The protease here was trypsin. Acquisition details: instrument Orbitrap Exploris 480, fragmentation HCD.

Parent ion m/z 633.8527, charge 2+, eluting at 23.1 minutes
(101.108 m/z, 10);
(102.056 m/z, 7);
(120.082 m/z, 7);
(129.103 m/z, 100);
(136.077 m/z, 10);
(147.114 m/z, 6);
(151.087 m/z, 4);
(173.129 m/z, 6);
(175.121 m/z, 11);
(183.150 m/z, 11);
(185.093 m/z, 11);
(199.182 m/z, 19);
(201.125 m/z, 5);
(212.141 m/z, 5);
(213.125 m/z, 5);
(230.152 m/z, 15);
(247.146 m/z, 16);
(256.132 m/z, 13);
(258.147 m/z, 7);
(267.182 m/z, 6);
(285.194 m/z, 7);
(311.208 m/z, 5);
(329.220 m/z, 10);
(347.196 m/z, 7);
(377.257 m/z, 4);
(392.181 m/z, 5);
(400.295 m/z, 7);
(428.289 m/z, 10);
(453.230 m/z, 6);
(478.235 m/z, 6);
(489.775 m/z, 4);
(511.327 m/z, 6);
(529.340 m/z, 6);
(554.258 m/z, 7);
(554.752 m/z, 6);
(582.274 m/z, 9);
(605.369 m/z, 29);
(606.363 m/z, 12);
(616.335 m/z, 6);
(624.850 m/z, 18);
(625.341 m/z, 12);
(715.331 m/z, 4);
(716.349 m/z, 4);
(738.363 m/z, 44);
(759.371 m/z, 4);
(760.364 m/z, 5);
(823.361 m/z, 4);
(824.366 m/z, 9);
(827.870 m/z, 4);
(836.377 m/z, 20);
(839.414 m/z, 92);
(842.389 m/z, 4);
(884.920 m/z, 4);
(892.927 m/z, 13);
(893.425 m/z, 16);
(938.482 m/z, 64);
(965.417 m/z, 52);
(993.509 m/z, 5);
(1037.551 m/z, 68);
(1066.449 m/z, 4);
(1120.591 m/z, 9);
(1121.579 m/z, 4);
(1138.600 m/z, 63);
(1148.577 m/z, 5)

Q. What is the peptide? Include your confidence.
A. KTVVTGVEMFR - 0.99

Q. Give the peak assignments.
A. 101.108: a(1), 102.056: imm E, 120.082: imm F, 173.129: TV-CO internal, 175.121: y(1), 201.125: TV internal, 212.141: b(2)-H2O, 213.125: b(2)-NH3, 230.152: b(2), 258.147: VTG internal, 311.208: b(3)-H2O, 329.220: b(3), 400.295: a(4), 428.289: b(4), 453.230: y(3), 511.327: b(5)-H2O, 529.340: b(5), 582.274: y(4), 624.850: precursor-H2O 2+, 625.341: precursor-NH3 2+, 738.363: y(6), 839.414: y(7), 938.482: y(8), 1037.551: y(9), 1120.591: y(10)-H2O, 1121.579: y(10)-NH3, 1138.600: y(10)